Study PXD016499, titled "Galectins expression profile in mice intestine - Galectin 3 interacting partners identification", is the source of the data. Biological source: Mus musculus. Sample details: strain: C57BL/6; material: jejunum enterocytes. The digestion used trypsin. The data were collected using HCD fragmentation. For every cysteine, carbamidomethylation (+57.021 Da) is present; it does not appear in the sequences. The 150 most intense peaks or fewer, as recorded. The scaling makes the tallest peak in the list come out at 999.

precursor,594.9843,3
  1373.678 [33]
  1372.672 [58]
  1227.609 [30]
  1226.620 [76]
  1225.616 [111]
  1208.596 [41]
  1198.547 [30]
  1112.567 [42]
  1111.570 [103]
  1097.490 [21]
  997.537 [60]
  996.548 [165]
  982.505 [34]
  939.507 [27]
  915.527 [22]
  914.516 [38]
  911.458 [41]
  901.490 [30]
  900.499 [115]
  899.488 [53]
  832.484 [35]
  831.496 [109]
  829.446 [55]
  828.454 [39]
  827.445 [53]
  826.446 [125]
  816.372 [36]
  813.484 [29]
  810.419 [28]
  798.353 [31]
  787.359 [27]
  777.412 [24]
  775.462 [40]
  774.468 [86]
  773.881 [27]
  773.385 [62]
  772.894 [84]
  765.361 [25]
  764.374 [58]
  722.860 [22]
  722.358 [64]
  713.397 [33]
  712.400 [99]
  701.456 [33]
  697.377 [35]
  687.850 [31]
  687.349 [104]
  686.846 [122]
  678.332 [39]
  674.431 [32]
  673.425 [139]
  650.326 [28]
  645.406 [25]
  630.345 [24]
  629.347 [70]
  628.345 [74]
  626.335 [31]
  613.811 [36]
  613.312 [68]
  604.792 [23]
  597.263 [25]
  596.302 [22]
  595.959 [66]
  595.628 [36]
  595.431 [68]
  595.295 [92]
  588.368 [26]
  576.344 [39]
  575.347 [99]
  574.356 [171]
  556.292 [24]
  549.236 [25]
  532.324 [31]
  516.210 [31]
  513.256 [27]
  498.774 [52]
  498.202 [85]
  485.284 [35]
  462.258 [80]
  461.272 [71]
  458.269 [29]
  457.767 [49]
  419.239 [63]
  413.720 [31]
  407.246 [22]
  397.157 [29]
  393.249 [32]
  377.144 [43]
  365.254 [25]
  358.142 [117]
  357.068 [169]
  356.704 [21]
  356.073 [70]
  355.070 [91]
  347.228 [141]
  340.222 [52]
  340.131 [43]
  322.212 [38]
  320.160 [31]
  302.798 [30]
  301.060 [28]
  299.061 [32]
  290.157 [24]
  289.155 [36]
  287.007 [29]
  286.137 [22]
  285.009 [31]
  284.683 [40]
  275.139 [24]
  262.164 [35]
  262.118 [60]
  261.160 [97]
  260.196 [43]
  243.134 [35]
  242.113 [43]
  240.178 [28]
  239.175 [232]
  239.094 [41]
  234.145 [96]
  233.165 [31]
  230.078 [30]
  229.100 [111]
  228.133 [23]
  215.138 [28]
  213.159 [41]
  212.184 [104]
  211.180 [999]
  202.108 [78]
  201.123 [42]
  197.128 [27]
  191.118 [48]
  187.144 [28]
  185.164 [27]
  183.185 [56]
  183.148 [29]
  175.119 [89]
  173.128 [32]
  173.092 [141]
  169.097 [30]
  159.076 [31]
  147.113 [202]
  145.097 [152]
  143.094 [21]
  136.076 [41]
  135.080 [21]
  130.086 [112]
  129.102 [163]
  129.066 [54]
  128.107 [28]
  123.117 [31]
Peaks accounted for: y1 = 147.113; y2 = 260.196; y3 = 347.228; y4 = 462.258; y5 = 575.347; y6 = 712.400; y6 2+ = 356.704; y7 = 826.446; y7 2+ = 413.720; y8 = 939.507; y9 = 996.548; y9 2+ = 498.774; y10 = 1111.570; y10 2+ = 556.292; y11 = 1225.616; y11 2+ = 613.312; y12 = 1372.672; y12 2+ = 686.846; y13 2+ = 722.358; y14 2+ = 772.894; y15 2+ = 829.446; b2 = 239.175; b3 = 340.222; b11 = 1208.596; y1-H2O = 129.102; y1-NH3 = 130.086; y11-NH3 2+ = 604.792; y12-NH3 2+ = 678.332; y14-NH3 2+ = 764.374; b3-H2O = 322.212; b4-H2O = 393.249; b15-NH3 2+ = 810.419; a2 = 211.180; internal-TA-CO = 145.097; internal-TA = 173.092; internal-SL-CO = 173.128; internal-IT-CO = 187.144; internal-IT-H2O = 197.128; internal-SL = 201.123; internal-IT = 215.138; internal-LN = 228.133; internal-ND = 230.078; internal-FN = 262.118; internal-DGL = 286.137; internal-TAF = 320.160; internal-FND = 377.144; a2 iso1 = 212.184; b2 iso1 = 240.178; y11 2+ iso1 = 613.811; y12 2+ iso1 = 687.349; y12 2+ iso2 = 687.850; y6 iso1 = 713.397; y13 2+ iso1 = 722.860; y7 iso1 = 827.445; y7 iso2 = 828.454; y10 iso1 = 1112.567; y11 iso1 = 1226.620; y12 iso1 = 1373.678
Potential peptides: {"[+26.0157]-VITAFNDGLNHLDSLK": "85%"}
Modified residues: an acetaldehyde adduct on the N-terminus
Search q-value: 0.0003
Precursor neutral mass: 1781.931 Da
Residues whose order the peaks leave open: none